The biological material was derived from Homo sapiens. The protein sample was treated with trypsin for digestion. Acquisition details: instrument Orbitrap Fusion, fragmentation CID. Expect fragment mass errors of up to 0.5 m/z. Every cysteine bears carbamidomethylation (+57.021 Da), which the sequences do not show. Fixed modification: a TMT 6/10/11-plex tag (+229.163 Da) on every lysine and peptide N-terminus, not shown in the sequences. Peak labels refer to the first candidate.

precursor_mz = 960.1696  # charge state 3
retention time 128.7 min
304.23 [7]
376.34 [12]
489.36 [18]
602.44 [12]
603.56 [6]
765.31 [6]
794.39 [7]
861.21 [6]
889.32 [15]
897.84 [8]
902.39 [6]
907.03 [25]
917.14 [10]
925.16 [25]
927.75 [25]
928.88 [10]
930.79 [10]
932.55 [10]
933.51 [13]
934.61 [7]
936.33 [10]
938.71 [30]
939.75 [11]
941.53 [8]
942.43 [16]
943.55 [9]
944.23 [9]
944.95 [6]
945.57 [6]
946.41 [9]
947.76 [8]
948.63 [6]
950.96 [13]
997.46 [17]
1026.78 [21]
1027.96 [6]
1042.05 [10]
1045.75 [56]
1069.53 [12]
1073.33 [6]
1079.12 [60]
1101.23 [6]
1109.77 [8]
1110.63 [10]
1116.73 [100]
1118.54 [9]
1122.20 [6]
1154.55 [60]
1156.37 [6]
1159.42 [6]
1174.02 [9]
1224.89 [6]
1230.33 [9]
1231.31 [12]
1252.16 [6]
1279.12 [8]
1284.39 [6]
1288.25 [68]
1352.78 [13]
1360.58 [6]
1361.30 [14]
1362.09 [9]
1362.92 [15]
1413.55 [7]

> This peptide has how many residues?
20 amino acid residues.

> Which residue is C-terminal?
The residue is arginine (R).

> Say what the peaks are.
y17^2+: 1116.73
b18^2+: 1288.25
b14^2+: 1045.75
b12^2+: 925.16
b11^2+: 889.32
b19^2+: 1352.78
y14-H2O^2+: 944.23
b16^2+: 1174.02
b18-H2O^2+: 1279.12
y2: 304.23
y11^2+: 794.39
y13^2+: 902.39
b15-H2O^2+: 1101.23

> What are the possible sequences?
EQCTLLTSEKEALQEQLDER
Reliability: confident

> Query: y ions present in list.
y2, y11, y13 and y17.

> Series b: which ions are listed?
b11, b12, b14, b16, b18 and b19.

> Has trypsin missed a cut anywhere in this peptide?
1, located after K10.